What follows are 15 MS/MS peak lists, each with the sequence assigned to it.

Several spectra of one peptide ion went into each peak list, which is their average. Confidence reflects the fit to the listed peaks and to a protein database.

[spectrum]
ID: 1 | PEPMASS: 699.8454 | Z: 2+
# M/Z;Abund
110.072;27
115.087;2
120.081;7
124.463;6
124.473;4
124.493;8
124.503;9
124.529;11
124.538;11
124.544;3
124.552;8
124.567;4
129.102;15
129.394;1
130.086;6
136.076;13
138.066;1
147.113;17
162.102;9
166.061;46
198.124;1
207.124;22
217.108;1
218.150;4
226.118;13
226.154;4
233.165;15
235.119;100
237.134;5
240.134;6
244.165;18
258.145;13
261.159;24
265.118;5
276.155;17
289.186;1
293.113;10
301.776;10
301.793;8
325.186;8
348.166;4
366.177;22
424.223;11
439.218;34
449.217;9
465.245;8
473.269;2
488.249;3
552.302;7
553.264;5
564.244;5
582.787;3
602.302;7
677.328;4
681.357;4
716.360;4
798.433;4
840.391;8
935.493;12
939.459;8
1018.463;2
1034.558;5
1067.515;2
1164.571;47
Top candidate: PHPQVYLDC(cam)AAK
Confidence: 0.99
Taxon: Escherichia coli
Stretches of unproven order: P1-H2
Peak annotations: y1 = 147.113, y2 = 218.150, y3 = 289.186, y4 = 449.217, y5 = 564.244, y6 = 677.328, y7 = 840.391, y8 = 939.459, y9 = 1067.515, y10 = 1164.571, y10++ = 582.787, b2 = 235.119, y1-H2O = 129.102, y1-NH3 = 130.086, b2-H2O = 217.108, a2 = 207.124, internal PQV = 325.186, internal PQVY = 488.249, internal PQVYLD = 716.360, imm. H = 110.072, imm. Y = 136.076

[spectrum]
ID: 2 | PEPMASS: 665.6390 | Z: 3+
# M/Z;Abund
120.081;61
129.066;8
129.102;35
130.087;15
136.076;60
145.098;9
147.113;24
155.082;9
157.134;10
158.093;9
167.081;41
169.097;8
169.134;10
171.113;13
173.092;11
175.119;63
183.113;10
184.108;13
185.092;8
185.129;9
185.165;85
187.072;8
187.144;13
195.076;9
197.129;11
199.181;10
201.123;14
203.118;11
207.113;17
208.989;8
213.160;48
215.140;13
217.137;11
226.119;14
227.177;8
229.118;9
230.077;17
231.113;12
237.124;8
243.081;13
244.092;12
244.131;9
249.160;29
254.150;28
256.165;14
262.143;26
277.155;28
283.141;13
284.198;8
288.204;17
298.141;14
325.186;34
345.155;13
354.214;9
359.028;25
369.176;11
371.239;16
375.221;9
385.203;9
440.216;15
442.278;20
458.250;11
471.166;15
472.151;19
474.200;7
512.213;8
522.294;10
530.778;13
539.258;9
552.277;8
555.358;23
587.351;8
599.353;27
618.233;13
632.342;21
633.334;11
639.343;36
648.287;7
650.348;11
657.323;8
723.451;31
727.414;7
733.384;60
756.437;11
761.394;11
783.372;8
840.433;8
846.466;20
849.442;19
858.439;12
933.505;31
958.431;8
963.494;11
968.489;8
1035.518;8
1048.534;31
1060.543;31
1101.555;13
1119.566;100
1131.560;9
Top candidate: QMGGDFANNPNAQQFIDK
Confidence: 0.90
Taxon: Escherichia coli
Stretches of unproven order: Q1-N9, A12-Q13
Peak annotations: y1 = 147.113, y2 = 262.143, y3 = 375.221, y4 = 522.294, y5 = 650.348, y7 = 849.442, y8 = 963.494, y9 = 1060.543, y9++ = 530.778, y1-H2O = 129.102, y1-NH3 = 130.087, y2-H2O = 244.131, y5-H2O = 632.342, y5-NH3 = 633.334, y6-NH3 = 761.394, b2-NH3 = 243.081, b5-H2O = 471.166, b5-NH3 = 472.151, b6-H2O = 618.233, imm. F = 120.081

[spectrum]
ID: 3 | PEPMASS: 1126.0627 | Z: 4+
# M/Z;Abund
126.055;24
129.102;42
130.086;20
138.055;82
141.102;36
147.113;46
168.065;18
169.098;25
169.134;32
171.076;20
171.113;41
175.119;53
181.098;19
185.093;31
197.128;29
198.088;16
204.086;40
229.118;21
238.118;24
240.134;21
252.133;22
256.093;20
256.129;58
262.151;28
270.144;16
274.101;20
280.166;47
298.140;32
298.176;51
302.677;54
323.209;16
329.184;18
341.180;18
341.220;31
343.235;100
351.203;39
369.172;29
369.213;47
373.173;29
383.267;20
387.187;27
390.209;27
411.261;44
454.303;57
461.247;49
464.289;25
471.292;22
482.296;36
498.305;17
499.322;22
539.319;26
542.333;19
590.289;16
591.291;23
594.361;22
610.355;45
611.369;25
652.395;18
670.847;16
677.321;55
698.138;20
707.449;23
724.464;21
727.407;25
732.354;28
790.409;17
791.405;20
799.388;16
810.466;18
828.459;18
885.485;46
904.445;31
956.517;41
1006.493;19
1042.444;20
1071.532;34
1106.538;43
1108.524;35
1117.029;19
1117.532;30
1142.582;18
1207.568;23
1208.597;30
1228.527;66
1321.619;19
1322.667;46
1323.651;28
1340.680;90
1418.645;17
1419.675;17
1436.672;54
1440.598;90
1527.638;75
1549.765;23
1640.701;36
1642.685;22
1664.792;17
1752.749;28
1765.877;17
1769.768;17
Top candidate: QKQILLQIDSLSSGGAAAQSTSSDQSGAAASTTPTADAGTANAGAPVK
Confidence: 0.90
Stretches of unproven order: Q1-I4, Q7-T33, P34-T35, A41-N42, G44-A45, P46-V47
Peak annotations: y1 = 147.113, y3 = 343.235, y5 = 471.292, y6 = 542.333, y8 = 727.407, y9 = 828.459, y10 = 885.485, y11 = 956.517, y12 = 1071.532, y13 = 1142.582, y15 = 1340.680, y15++ = 670.847, b4 = 498.305, b6 = 724.464, y1-H2O = 129.102, y1-NH3 = 130.086, y15-H2O = 1322.667, y15-NH3 = 1323.651, y25-H2O++ = 1106.538, b2-NH3 = 240.134, b5-NH3 = 594.361, b6-NH3 = 707.449, internal PTA-H2O = 252.133, internal PTA = 270.144, internal STTP = 387.187

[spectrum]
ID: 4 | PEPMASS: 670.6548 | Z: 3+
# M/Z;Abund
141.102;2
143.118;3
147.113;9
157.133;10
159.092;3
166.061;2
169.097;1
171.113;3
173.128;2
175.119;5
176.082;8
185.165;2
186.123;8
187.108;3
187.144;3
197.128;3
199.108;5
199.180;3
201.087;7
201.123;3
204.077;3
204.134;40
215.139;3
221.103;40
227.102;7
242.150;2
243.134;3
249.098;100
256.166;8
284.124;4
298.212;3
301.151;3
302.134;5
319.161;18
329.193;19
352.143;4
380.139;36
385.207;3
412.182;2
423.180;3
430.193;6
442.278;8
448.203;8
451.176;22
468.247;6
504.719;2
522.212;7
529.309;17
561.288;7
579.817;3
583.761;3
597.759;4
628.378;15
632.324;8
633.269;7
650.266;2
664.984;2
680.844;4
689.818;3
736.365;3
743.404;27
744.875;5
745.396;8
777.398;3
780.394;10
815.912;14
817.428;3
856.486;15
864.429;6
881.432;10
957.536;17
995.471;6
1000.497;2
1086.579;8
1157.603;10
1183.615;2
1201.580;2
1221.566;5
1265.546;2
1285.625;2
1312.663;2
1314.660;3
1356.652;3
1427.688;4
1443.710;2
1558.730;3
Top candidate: Q(pyro)HMAAQSDRWALALEDGK
Confidence: 0.99
Taxon: Escherichia coli
Stretches of unproven order: Q1-H2, S7-D8
Peak annotations: y1 = 147.113, y2 = 204.134, y3 = 319.161, y4 = 448.203, y5 = 561.288, y6 = 632.324, y10++ = 579.817, y12++ = 680.844, y13++ = 744.875, y14++ = 780.394, y15++ = 815.912, y16++ = 881.432, b2 = 249.098, b3 = 380.139, b4 = 451.176, b5 = 522.212, b6 = 650.266, b9++ = 504.719, b10++ = 597.759, b11 = 1265.546, b12++ = 689.818, y2-H2O = 186.123, y2-NH3 = 187.108, y3-H2O = 301.151, y3-NH3 = 302.134, y4-H2O = 430.193, y13-NH3++ = 736.365, a2 = 221.103, a3 = 352.143, a4 = 423.180, parent-NH3+++ = 664.984, internal LE-CO = 215.139, internal LE = 243.134, internal ALA = 256.166, internal LAL = 298.212, imm. W = 159.092

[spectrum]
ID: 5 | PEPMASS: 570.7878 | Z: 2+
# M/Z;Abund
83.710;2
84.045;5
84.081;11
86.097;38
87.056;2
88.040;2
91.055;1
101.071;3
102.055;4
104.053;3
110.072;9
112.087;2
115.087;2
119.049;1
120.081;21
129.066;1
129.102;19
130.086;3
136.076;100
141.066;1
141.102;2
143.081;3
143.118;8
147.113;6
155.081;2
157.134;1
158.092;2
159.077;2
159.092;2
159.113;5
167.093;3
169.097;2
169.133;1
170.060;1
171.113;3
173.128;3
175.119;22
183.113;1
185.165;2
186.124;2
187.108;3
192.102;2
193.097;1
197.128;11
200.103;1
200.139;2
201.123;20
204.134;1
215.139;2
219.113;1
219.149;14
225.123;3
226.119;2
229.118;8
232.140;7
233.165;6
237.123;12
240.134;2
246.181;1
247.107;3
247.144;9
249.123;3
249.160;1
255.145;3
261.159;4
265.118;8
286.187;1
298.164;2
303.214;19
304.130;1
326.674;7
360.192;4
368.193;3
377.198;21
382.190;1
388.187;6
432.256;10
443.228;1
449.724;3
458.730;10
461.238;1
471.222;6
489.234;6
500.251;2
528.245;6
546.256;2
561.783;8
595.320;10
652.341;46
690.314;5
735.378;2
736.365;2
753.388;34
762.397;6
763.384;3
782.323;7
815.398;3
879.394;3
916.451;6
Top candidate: Q(pyro)LYTGYEKR
Confidence: 0.99
Taxon: Escherichia coli
Stretches of unproven order: Q1-L2
Peak annotations: y1 = 175.119, y2 = 303.214, y3 = 432.256, y4 = 595.320, y4++ = 298.164, y5 = 652.341, y5++ = 326.674, y6 = 753.388, y6++ = 377.198, y7 = 916.451, y7++ = 458.730, b2 = 225.123, b3 = 388.187, b4 = 489.234, b5 = 546.256, y1-NH3 = 158.092, y2-NH3 = 286.187, y6-H2O = 735.378, y6-NH3 = 736.365, y6-H2O++ = 368.193, y7-H2O++ = 449.724, b4-H2O = 471.222, b5-H2O = 528.245, a1 = 84.045, a2 = 197.128, a3 = 360.192, a4 = 461.238, parent-H2O++ = 561.783, internal TG-H2O = 141.066, internal TG = 159.077, internal YT-CO = 237.123, internal YT-H2O = 247.107, internal YT = 265.118, imm. K-NH3 = 84.081, imm. L/I = 86.097, imm. E = 102.055, imm. R-NH3 = 112.087, imm. Y = 136.076

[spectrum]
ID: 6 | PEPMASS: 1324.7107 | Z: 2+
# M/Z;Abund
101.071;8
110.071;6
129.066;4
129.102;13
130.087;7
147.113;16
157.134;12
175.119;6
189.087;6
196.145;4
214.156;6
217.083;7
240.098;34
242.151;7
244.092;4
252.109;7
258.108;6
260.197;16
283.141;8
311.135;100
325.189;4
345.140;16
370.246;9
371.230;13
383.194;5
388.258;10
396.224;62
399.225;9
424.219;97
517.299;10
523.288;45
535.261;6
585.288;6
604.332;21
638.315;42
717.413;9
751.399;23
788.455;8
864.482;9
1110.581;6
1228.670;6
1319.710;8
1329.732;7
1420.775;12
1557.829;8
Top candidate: Q(pyro)QAIVDLLLNHTSLTTEALSEQLK
Confidence: 0.99
Taxon: Escherichia coli
Stretches of unproven order: Q1-Q2, L9-H11, S13-E17
Peak annotations: y1 = 147.113, y2 = 260.197, y3 = 388.258, y4 = 517.299, y5 = 604.332, y6 = 717.413, y7 = 788.455, y12 = 1319.710, b2 = 240.098, b3 = 311.135, b4 = 424.219, b5 = 523.288, b6 = 638.315, b7 = 751.399, b8 = 864.482, b11 = 1228.670, y1-H2O = 129.102, y1-NH3 = 130.087, y3-H2O = 370.246, y3-NH3 = 371.230, a3 = 283.141, a4 = 396.224, internal TS = 189.087, internal QL-CO = 214.156, internal SE = 217.083, internal QL = 242.151, internal NH = 252.109, internal EQ = 258.108, internal SEQ = 345.140, internal AIVD = 399.225, imm. Q = 101.071, imm. H = 110.071

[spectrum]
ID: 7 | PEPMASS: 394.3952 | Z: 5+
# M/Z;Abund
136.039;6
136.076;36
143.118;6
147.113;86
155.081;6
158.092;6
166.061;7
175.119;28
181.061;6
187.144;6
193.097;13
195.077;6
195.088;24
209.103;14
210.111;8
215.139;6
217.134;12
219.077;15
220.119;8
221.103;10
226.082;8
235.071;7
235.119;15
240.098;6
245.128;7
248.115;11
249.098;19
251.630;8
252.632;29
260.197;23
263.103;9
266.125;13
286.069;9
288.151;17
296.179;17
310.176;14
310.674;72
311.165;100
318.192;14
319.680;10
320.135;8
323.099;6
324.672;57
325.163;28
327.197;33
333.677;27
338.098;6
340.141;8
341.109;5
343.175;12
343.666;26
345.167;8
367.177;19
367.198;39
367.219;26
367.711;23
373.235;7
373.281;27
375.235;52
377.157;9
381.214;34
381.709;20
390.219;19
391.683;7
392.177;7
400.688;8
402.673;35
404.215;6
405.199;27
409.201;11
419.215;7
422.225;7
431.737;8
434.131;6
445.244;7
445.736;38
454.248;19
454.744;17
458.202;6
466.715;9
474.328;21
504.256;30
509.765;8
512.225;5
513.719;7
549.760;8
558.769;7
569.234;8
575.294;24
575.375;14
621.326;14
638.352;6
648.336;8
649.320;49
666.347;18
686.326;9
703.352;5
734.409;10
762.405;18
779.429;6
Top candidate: QHRPFLEQDNQAHGYK
Confidence: 0.99
Taxon: Escherichia coli
Stretches of unproven order: Q1-H2, P4-F5
Peak annotations: y1 = 147.113, y2 = 310.176, y3 = 367.198, y4 = 504.256, y4++ = 252.632, y5 = 575.294, y5++ = 288.151, y6 = 703.352, y6+++ = 235.119, y7++ = 409.201, y8++ = 466.715, b2 = 266.125, b3 = 422.225, b5 = 666.347, b5++ = 333.677, b6 = 779.429, b6++ = 390.219, b7++ = 454.744, y6-NH3 = 686.326, y6-NH3++ = 343.666, y7-NH3++ = 400.688, y8-NH3++ = 458.202, b2-H2O = 248.115, b2-NH3 = 249.098, b3-H2O = 404.215, b3-NH3 = 405.199, b4-NH3++ = 251.630, b5-H2O = 648.336, b5-NH3 = 649.320, b5-H2O++ = 324.672, b5-NH3++ = 325.163, b6-NH3 = 762.405, b6-H2O++ = 381.214, b6-NH3++ = 381.709, b7-H2O++ = 445.736, b8-H2O++ = 509.765, a5 = 638.352, internal HG = 195.088, internal AH = 209.103, internal PF-CO = 217.134, internal PF = 245.128, imm. Y = 136.076

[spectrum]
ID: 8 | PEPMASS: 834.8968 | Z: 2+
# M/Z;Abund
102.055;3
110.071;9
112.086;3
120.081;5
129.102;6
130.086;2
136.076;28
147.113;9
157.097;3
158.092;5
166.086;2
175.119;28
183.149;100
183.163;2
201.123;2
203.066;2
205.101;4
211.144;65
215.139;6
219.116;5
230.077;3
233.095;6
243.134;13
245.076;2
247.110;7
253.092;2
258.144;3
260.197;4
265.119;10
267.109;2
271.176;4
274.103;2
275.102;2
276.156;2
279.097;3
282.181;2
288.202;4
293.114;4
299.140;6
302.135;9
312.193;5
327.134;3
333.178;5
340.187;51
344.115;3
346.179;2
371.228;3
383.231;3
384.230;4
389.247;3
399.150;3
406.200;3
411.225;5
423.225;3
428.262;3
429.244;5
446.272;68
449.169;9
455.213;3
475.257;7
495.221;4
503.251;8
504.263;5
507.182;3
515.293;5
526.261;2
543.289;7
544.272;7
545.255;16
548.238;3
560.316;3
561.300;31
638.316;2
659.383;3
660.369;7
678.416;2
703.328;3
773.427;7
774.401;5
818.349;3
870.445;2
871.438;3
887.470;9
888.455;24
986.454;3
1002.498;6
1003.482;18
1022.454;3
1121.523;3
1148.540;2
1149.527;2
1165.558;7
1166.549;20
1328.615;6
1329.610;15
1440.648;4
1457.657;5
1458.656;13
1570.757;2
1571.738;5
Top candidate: PLEYYDNNVN(deam)GTLR
Confidence: 0.99
Taxon: Escherichia coli
Stretches of unproven order: none
Peak annotations: y1 = 175.119, y2 = 288.202, y3 = 389.247, y4 = 446.272, y5 = 561.300, y6 = 660.369, y8 = 888.455, y9 = 1003.482, y10 = 1166.549, y11 = 1329.610, y12 = 1458.656, y13 = 1571.738, b2 = 211.144, b3 = 340.187, b4 = 503.251, y1-NH3 = 158.092, y2-NH3 = 271.176, y4-H2O = 428.262, y4-NH3 = 429.244, y5-H2O = 543.289, y5-NH3 = 544.272, y8-H2O = 870.445, y9-NH3 = 986.454, y10-H2O = 1148.540, y10-NH3 = 1149.527, y12-H2O = 1440.648, a2 = 183.149, a3 = 312.193, a4 = 475.257, internal TL = 215.139, internal DN = 230.077, internal LE = 243.134, internal EY-CO = 265.119, internal N(deam)GT = 274.103, internal EY-H2O = 275.102, internal YD = 279.097, internal EY = 293.114, internal YY-CO = 299.140, internal YY = 327.134, internal DNN = 344.115, internal LEY = 406.200, internal YDNN = 507.182, imm. E = 102.055, imm. R-NH3 = 112.086, imm. Y = 136.076, b4 iso1 = 504.263

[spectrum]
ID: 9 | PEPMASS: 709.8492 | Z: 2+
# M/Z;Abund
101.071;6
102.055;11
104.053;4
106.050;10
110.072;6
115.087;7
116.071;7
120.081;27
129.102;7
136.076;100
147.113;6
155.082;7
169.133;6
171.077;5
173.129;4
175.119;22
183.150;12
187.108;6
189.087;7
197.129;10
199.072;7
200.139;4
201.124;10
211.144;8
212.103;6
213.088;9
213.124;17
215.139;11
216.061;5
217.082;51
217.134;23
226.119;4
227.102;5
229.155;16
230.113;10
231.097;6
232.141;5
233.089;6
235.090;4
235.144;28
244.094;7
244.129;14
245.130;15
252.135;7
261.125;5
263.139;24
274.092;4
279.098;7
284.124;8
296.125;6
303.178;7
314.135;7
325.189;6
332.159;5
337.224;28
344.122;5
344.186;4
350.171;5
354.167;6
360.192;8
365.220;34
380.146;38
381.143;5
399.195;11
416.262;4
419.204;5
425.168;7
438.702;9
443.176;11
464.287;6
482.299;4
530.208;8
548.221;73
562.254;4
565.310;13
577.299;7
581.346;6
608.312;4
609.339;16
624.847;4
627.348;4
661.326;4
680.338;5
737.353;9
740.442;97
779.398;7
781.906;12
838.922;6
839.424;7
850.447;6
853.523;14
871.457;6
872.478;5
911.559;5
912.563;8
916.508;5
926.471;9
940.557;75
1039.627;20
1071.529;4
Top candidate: Q(pyro)IESQIESAFQR
Confidence: 0.90
Taxon: Escherichia coli
Stretches of unproven order: Q1-E3, S4-Q5, S8-F10
Peak annotations: y1 = 175.119, y2 = 303.178, y5 = 608.312, y6 = 737.353, y7 = 850.447, b3 = 354.167, a2 = 197.129, imm. Q = 101.071, imm. E = 102.055, imm. F = 120.081

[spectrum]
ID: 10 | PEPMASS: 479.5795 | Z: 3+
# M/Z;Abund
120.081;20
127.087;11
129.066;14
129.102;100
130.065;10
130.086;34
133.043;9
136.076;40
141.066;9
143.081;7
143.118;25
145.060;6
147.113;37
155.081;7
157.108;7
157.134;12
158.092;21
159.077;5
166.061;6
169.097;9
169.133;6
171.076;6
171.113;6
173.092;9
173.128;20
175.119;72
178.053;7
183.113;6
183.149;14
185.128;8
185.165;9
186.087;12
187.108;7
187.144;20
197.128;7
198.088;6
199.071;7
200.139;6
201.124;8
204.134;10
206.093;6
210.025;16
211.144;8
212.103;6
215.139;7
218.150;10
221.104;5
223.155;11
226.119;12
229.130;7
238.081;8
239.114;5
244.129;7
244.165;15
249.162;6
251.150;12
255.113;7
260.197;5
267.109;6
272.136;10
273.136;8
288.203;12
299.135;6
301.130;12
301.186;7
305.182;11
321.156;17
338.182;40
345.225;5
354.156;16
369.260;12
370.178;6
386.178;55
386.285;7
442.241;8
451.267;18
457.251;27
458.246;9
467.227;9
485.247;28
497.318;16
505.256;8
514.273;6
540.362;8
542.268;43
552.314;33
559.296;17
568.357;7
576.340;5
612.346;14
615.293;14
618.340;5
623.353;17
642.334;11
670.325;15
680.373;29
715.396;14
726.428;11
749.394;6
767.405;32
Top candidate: RDNVGQSGATIYR
Confidence: 0.99
Stretches of unproven order: R1-D2
Peak annotations: y1 = 175.119, y2 = 338.182, y3 = 451.267, y4 = 552.314, y5 = 623.353, y6 = 680.373, y7 = 767.405, b2 = 272.136, b3 = 386.178, b4 = 485.247, b5 = 542.268, b6 = 670.325, y1-H2O = 157.108, y1-NH3 = 158.092, y2-NH3 = 321.156, y7-H2O = 749.394, b7-H2O++ = 370.178, a4 = 457.251, a5 = 514.273, a6 = 642.334, imm. Y = 136.076

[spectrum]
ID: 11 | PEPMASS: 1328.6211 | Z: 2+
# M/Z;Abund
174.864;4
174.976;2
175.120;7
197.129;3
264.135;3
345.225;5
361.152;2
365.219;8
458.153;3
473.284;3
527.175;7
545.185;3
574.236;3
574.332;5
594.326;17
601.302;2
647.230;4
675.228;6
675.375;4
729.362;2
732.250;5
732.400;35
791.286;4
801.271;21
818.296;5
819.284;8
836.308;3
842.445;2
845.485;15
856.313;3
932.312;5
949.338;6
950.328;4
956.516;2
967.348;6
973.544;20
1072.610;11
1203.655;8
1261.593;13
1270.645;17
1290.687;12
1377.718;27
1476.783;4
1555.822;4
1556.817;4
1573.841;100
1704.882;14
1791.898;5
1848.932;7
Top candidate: QYC(cam)PVC(cam)GSMPVSSMVQIGTTQGLR
Confidence: 0.99
Taxon: Escherichia coli
Stretches of unproven order: Q1-C6, G22-L23
Peak annotations: y1 = 175.120, y3 = 345.225, y4 = 473.284, y5 = 574.332, y6 = 675.375, y7 = 732.400, y8 = 845.485, y9 = 973.544, y10 = 1072.610, y11 = 1203.655, y12 = 1290.687, y13 = 1377.718, y14 = 1476.783, y15 = 1573.841, y16 = 1704.882, y17 = 1791.898, y18 = 1848.932, y9-NH3 = 956.516, y15-H2O = 1555.822, y15-NH3 = 1556.817, b6-NH3 = 791.286, a2 = 264.135, internal PV = 197.129, internal PVSSMV = 601.302

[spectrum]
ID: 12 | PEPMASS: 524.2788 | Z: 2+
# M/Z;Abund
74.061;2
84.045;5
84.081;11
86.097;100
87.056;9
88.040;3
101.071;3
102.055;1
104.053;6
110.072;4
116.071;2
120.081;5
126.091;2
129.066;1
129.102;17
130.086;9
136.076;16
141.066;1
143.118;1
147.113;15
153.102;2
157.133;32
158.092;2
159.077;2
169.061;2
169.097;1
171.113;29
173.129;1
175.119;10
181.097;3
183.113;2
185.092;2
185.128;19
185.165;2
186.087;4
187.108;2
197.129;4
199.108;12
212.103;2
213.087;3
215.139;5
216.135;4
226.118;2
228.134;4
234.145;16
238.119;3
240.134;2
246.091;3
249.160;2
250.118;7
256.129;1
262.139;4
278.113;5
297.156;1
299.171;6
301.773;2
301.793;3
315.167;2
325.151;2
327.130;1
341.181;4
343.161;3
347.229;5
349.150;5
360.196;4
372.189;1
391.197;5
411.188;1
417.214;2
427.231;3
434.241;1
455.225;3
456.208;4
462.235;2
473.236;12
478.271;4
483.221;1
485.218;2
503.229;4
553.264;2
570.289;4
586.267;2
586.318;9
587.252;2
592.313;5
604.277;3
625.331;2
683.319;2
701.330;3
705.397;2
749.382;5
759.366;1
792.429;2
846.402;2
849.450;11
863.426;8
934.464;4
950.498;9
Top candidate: PTGSINMISK
Confidence: 0.99
Taxon: Escherichia coli
Stretches of unproven order: none
Peak annotations: y1 = 147.113, y2 = 234.145, y3 = 347.229, y4 = 478.271, y5 = 592.313, y6 = 705.397, y7 = 792.429, y8 = 849.450, y9 = 950.498, b2 = 199.108, b3 = 256.129, b4 = 343.161, b6 = 570.289, b7 = 701.330, y1-H2O = 129.102, y1-NH3 = 130.086, y2-H2O = 216.135, b2-H2O = 181.097, b3-H2O = 238.119, b4-H2O = 325.151, b6-NH3 = 553.264, b7-H2O = 683.319, a2 = 171.113, a3 = 228.134, a4 = 315.167, internal TG-H2O = 141.066, internal TG = 159.077, internal NM = 246.091, internal GSIN = 372.189, imm. T = 74.061, imm. K-NH3 = 84.081, imm. L/I = 86.097, imm. N = 87.056, imm. M = 104.053

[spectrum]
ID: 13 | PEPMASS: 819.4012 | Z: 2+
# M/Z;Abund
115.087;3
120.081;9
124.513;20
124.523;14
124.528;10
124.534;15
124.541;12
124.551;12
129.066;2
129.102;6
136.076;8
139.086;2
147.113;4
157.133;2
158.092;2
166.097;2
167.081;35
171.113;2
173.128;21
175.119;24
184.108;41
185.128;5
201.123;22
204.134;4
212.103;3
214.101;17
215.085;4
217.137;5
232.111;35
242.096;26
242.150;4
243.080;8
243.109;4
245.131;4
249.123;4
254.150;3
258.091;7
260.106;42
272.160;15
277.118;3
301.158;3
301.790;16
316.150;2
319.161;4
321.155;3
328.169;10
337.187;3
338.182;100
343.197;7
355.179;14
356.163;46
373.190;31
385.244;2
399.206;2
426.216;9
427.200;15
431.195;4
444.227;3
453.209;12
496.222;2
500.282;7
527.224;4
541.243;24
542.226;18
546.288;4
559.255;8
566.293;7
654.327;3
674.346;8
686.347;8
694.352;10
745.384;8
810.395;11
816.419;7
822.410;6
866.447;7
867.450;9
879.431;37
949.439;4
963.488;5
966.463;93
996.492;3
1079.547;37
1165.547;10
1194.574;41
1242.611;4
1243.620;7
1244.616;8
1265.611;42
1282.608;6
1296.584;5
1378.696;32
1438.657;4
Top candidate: QMLADISGQQLDYR
Confidence: 0.99
Taxon: Escherichia coli
Stretches of unproven order: Q1-M2
Peak annotations: y1 = 175.119, y2 = 338.182, y3 = 453.209, y4 = 566.293, y5 = 694.352, y6 = 822.410, y7 = 879.431, y8 = 966.463, y9 = 1079.547, y10 = 1194.574, y11 = 1265.611, y12 = 1378.696, b2 = 260.106, b3 = 373.190, b4 = 444.227, b5 = 559.255, y1-NH3 = 158.092, y2-NH3 = 321.155, y8-NH3 = 949.439, b2-H2O = 242.096, b2-NH3 = 243.080, b3-H2O = 355.179, b3-NH3 = 356.163, b4-H2O = 426.216, b4-NH3 = 427.200, b5-H2O = 541.243, b5-NH3 = 542.226, b6-H2O = 654.327, b12-H2O = 1282.608, a2 = 232.111, parent-H2O++ = 810.395, internal LA-CO = 157.133, internal IS-CO = 173.128, internal LA = 185.128, internal IS = 201.123, internal ML-CO = 217.137, internal QL = 242.150, internal ML = 245.131, internal DIS = 316.150, internal MLAD = 431.195, imm. Y = 136.076

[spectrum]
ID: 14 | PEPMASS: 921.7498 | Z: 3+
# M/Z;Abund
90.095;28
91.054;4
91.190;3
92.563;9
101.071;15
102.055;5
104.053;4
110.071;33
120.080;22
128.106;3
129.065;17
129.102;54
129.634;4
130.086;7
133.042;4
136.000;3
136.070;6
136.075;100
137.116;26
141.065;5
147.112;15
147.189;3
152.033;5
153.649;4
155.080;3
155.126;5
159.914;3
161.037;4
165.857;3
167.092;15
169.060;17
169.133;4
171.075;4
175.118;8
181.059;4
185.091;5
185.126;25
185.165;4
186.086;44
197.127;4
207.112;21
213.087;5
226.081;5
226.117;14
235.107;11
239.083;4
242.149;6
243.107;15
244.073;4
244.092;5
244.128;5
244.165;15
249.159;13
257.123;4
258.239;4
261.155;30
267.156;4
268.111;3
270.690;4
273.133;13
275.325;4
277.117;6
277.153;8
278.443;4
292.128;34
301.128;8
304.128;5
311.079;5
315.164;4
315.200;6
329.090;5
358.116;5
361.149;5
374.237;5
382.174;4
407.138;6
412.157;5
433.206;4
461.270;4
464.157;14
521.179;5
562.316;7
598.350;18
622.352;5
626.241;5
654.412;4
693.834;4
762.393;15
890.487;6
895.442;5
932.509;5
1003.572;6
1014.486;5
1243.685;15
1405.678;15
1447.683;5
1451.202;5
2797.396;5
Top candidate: QGC(cam)YASAGGCYLQGNDDLKAETSINK
Confidence: 0.90
Taxon: Escherichia coli
Stretches of unproven order: Q1-G2, C3-D17, A20-E21
Peak annotations: y1 = 147.112, y2 = 261.155, y3 = 374.237, y4 = 461.270, y5 = 562.316, y7 = 762.393, y8 = 890.487, y9 = 1003.572, b2 = 186.086, y1-H2O = 129.102, y1-NH3 = 130.086, y2-NH3 = 244.128, b2-NH3 = 169.060, b3-NH3 = 329.090, a1 = 101.071, internal SIN = 315.164, imm. E = 102.055, imm. C(cam) = 133.042, imm. Y = 136.075

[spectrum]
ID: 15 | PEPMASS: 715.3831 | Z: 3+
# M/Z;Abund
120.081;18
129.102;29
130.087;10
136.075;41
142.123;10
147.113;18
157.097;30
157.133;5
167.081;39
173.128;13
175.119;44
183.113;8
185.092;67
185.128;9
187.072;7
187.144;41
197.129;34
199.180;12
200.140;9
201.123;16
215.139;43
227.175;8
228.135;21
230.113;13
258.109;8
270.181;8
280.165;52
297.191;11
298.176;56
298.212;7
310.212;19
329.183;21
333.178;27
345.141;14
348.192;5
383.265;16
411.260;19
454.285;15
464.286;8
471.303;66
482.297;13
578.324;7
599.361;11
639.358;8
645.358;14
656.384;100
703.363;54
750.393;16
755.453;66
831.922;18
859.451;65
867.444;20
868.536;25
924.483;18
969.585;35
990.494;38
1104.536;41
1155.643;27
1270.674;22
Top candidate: PSIIAYTQDGETLVGQPAKR
Confidence: 0.99
Taxon: Escherichia coli
Stretches of unproven order: P1-S2, T7-Q8, G10-E11, P17-K19
Peak annotations: y1 = 175.119, y4 = 471.303, y5 = 599.361, y6 = 656.384, y7 = 755.453, y8 = 868.536, y9 = 969.585, y11 = 1155.643, y11++ = 578.324, y12 = 1270.674, y14++ = 750.393, y15++ = 831.922, y16++ = 867.444, b2 = 185.092, b3 = 298.176, b4 = 411.260, b5 = 482.297, b6 = 645.358, y6-NH3 = 639.358, b2-H2O = 167.081, b3-H2O = 280.165, b5-H2O = 464.286, a2 = 157.097, a3 = 270.181, a4 = 383.265, internal IA-CO = 157.133, internal SI-CO = 173.128, internal SI-H2O = 183.113, internal IA = 185.128, internal GE = 187.072, internal TL-CO = 187.144, internal TL-H2O = 197.129, internal II-CO = 199.180, internal AK = 200.140, internal SI = 201.123, internal TL = 215.139, internal II = 227.175, internal TQ = 230.113, internal PAK = 297.191, internal IIA = 298.212, internal TQD = 345.141, internal IAY = 348.192, imm. Y = 136.075

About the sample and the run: The sample was prepared from Escherichia coli. Fragmentation | HCD.